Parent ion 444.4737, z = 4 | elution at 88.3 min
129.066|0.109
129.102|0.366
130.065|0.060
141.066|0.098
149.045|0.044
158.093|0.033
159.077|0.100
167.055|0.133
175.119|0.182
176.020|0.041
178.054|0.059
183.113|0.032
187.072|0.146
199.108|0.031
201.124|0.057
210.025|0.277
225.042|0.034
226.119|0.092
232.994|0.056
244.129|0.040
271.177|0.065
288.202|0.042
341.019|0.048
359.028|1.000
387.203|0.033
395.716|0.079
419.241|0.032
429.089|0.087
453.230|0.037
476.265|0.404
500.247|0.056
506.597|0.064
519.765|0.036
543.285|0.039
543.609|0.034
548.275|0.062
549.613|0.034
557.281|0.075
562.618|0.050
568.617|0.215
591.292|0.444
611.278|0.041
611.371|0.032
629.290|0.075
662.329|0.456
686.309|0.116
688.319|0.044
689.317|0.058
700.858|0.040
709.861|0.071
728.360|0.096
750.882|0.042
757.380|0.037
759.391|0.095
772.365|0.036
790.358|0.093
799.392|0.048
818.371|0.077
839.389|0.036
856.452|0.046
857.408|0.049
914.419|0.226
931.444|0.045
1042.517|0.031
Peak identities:
m/z 175.12: y1 +R
m/z 288.20: y2 +I
m/z 419.24: y3 +M
m/z 476.27: y4 +G
m/z 591.29: y5 +D
m/z 662.33: y6 +A
m/z 395.72: y7++ +K
m/z 453.23: y8++ +D
m/z 709.86: y12++
m/z 759.39: y13++ +V
m/z 506.60: y13+++
m/z 549.61: y14+++ +E
m/z 568.62: y15+++ +G
m/z 129.07: b2 +AG
m/z 557.28: b10++
m/z 158.09: y1-NH3
m/z 271.18: y2-NH3
m/z 387.20: y7-NH3++
m/z 700.86: y12-H2O++
m/z 750.88: y13-NH3++
m/z 548.28: b10-H2O++
m/z 500.25: int VERD
Candidate: AGEVERDLDKADGMIR (99%)
Modifications: none
Formula: C72H123N23O27S
Calculated monoisotopic mass: 1773.8679 Da
Error: -1.3 ppm
Cleavages seen: 12 of 15
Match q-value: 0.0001
Protein's organism: Mus musculus
Neutral mass: 1773.866 Da
Residues whose order the peaks leave open: E5-L8

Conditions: Species: Mus musculus. Sample details: material: embryonic stem cells; genotype: Usp7 knockout; treatment: anti-USP7 immunoprecipitation; extract: USP7 immunoprecipitate. Digested with trypsin. Tandem mass spectra were obtained on Q Exactive Plus.